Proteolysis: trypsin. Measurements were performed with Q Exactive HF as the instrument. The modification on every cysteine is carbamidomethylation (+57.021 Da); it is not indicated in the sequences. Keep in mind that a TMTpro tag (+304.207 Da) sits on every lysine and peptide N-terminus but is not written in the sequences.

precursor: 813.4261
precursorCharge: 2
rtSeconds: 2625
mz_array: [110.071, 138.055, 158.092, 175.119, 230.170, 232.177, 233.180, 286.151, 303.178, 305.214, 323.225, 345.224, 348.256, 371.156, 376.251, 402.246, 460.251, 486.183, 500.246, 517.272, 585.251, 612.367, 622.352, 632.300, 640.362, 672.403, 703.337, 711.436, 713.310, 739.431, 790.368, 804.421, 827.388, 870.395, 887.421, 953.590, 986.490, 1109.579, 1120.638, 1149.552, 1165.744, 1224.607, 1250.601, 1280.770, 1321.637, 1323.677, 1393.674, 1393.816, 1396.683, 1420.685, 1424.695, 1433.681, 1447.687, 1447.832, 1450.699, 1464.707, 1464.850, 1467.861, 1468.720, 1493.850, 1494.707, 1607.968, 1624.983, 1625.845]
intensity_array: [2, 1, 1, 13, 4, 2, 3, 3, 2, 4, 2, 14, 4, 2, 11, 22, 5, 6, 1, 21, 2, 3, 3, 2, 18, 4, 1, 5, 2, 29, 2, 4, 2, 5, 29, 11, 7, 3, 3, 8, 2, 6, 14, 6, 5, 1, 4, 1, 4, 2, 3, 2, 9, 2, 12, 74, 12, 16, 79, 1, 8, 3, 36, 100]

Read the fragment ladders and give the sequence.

Taking the precursor at m/z 813.4261 with its charge of 2+, we get a neutral mass of 1624.838 Da.

y ions in order from the C-terminus, measured from water plus a proton (19.018):
y1 175.119: +156.101 = R
y2 303.178: +128.059 = Q
y3 402.246: +99.068 = V
y4 517.272: +115.026 = D
y5 632.300: +115.028 = D
y6 703.337: +71.037 = A
y7 790.368: +87.031 = S
y8 887.421: +97.053 = P
y9 986.490: +99.069 = V
y10 1149.552: +163.062 = Y
y11 1250.601: +101.049 = T
From the last y ion to the whole peptide (MH+): 375.24 = A with the terminal +304.21

Beginning at a proton (1.007), read the b ions from the N-terminus:
b1 376.251: +375.244 = A with the terminal +304.21
b3 640.362: +264.111 = a gap that could be T + Y
b4 739.431: +99.069 = V
b 1109.579: +370.148 = a gap, left open
b 1224.607: +115.028 = D
b 1323.677: +99.070 = V
MH+ less water exceeds the last b ion by 284.16, corresponding to a gap that could be Q + R

Answer: the peptide is ATYVPSADDVQR, with calculated mass 1624.838 Da.

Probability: 0.99
Assigned peaks: 175.119 (y1), 303.178 (y2), 402.246 (y3), 517.272 (y4), 632.300 (y5), 703.337 (y6), 790.368 (y7), 887.421 (y8), 986.490 (y9), 1149.552 (y10), 1250.601 (y11), 376.251 (b1), 640.362 (b3), 739.431 (b4), 1109.579 (b8), 1224.607 (b9), 1323.677 (b10), 158.092 (y1-NH3), 286.151 (y2-NH3), 500.246 (y4-NH3), 870.395 (y8-NH3), 622.352 (b3-H2O), 348.256 (a1), 612.367 (a3), 711.436 (a4), 804.421 (parent-H2O++), 1625.845 (parent), 371.156 (internal PSAD), 486.183 (internal PSADD), 585.251 (internal PSADDV), 305.214 (whole tag)